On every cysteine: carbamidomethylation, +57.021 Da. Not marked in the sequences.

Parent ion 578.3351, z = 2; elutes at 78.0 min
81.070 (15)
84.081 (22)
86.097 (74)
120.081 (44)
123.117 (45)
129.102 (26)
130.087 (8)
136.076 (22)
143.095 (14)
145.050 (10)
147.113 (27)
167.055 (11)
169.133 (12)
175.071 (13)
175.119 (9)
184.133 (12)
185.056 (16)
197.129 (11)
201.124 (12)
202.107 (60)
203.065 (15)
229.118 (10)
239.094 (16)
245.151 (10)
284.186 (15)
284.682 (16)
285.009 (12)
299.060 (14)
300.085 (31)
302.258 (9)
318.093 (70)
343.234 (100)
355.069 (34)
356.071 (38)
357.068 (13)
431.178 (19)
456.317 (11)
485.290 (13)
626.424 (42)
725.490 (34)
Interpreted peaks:
mz,ion
147.113,y1 +K
343.234,y3 +PV
456.317,y4 +I
626.424,y6 +GL
725.490,y7 +V
203.065,b2 +DS
318.093,b3 +D
431.178,b4 +L
129.102,y1-H2O
130.087,y1-NH3
185.056,b2-H2O
300.085,b3-H2O
175.071,a2
169.133,internal-PV-CO
197.129,internal-PV
201.124,internal-DL-CO
229.118,internal-DL
84.081,imm K-NH3
86.097,imm L/I
Shortlist: {"DSDLVGLIPVK": "high"}
Chemical formula: C52H90N12O17
Precursor error: +0.8 ppm
Intensity explained: 56%
Bond coverage: 7 of 10
From protein: CbbX protein (cbbX, D8LPQ0)
Taxon: Ectocarpus siliculosus
Observed mass: 1154.656 Da
Specificity: one end was not made by the enzyme
Order not shown by the fragments: D1-S2, G6-L7, P9-V10

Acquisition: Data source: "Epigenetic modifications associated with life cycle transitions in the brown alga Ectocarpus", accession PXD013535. Derived from Ectocarpus siliculosus. The sample: strain: Ec32; material: histones from isolated nuclei; extract: acid-extracted histones, SDS-PAGE gel band, protease digest. Digestion of the proteins employed trypsin. Instrument used: Q Exactive HF-X. Fragmentation used: HCD.